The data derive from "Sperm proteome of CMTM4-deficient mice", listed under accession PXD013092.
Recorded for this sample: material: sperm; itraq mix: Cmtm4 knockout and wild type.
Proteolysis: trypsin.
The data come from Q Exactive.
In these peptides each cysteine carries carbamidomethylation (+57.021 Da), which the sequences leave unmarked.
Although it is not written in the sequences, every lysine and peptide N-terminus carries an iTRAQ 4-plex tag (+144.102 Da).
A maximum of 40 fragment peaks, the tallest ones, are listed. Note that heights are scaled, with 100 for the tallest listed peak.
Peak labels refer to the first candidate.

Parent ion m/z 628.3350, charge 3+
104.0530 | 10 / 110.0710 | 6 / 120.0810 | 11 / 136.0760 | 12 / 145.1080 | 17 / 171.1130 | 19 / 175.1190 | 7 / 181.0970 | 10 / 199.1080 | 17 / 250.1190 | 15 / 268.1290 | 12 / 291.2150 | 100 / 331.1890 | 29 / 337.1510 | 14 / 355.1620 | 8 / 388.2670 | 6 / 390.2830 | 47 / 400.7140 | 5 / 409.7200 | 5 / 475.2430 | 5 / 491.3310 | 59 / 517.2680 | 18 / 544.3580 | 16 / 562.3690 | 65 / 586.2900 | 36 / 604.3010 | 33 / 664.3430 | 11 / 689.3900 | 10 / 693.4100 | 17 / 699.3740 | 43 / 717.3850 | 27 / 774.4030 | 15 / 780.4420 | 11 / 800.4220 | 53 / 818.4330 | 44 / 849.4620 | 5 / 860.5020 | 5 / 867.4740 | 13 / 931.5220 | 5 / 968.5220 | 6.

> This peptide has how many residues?
14 amino acid residues.

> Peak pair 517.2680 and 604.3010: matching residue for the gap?
The residue matching the gap of 87.0330 is serine (S), residue mass 87.0320.

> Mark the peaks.
y1 291.2150
y2 390.2830
y3 491.3310
y4 562.3690
y5 693.4100
y6 780.4420
y7 867.4740
y8 968.5220
b1 331.1890
b2 517.2680
b3 604.3010
b4 717.3850
b5 818.4330
y4-H2O 544.3580
y7-H2O 849.4620
b3-H2O 586.2900
b4-H2O 699.3740
b5-H2O 800.4220
a4 689.3900
int TP-CO 171.1130
int TP-H2O 181.0970
int TP 199.1080
imm(M) 104.0530
tag ion 145.1080

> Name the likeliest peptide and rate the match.
WWSLTPTSSMATVK (99%)

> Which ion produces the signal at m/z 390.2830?
Ion y2 is the peak at m/z 390.2830: the last 2 residues (VK), charge 1+.